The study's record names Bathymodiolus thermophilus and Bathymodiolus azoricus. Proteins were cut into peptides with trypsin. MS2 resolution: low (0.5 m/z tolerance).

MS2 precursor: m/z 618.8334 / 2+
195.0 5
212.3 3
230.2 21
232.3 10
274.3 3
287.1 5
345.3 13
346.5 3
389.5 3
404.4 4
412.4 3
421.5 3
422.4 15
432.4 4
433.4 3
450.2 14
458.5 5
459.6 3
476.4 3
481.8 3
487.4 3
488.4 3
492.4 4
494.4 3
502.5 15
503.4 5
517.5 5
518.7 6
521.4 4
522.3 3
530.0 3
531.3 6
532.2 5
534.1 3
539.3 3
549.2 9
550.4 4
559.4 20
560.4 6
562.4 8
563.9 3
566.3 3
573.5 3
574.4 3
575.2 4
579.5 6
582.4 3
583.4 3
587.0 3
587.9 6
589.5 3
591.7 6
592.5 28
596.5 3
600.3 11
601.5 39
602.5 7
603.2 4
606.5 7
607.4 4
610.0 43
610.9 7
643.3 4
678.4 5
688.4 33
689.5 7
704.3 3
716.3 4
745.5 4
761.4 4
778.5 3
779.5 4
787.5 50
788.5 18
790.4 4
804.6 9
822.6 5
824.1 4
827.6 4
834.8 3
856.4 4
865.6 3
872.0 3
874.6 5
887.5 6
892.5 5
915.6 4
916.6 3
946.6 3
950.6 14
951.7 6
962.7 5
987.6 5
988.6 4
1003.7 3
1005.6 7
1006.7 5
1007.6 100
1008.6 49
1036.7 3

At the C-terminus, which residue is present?
R, that is, arginine.

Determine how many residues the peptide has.
11 residues.

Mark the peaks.
* 230.2 = b2
* 232.3 = y2
* 287.1 = b3
* 345.3 = y3
* 422.4 = a4
* 450.2 = b4
* 531.3 = b5-H2O
* 549.2 = b5
* 559.4 = y5
* 560.4 = y5 isotope
* 610.0 = precursor-H2O++
* 678.4 = b6
* 688.4 = y6
* 689.5 = y6 isotope
* 761.4 = b7-H2O
* 779.5 = b7
* 787.5 = y7
* 788.5 = y7 isotope
* 874.6 = b8-H2O
* 892.5 = b8
* 950.6 = y8
* 951.7 = y8 isotope
* 987.6 = b9-H2O
* 1005.6 = b9
* 1006.7 = b9 isotope
* 1007.6 = y9
* 1008.6 = y9 isotope

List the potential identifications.
TQGYVETILGR
Conf.: confident
Could also be: none found

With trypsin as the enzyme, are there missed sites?
It has none.